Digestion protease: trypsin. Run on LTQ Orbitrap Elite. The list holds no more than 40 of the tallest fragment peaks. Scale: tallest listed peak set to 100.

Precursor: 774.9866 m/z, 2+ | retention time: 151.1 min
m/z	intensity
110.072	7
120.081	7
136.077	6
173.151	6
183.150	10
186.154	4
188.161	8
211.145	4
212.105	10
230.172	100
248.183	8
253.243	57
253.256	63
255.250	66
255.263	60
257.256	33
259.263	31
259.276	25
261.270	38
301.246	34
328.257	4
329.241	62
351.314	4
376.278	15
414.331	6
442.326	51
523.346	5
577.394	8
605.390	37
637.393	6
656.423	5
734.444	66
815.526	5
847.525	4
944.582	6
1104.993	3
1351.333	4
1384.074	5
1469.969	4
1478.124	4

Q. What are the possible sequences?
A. [TMT6plex]-VLYPIPNFK[TMT6plex] - 99%

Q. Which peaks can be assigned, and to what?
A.
230.172  tag ion
734.444  y4
329.241  b1
442.326  b2
605.390  b3
301.246  a1
376.278  y1
577.394  a3
120.081  Imm-F
637.393  y3
136.077  Imm-Y
944.582  y6
414.331  a2
523.346  y2
815.526  b5
847.525  y5

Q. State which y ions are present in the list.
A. y1, y2, y3, y4, y5 and y6.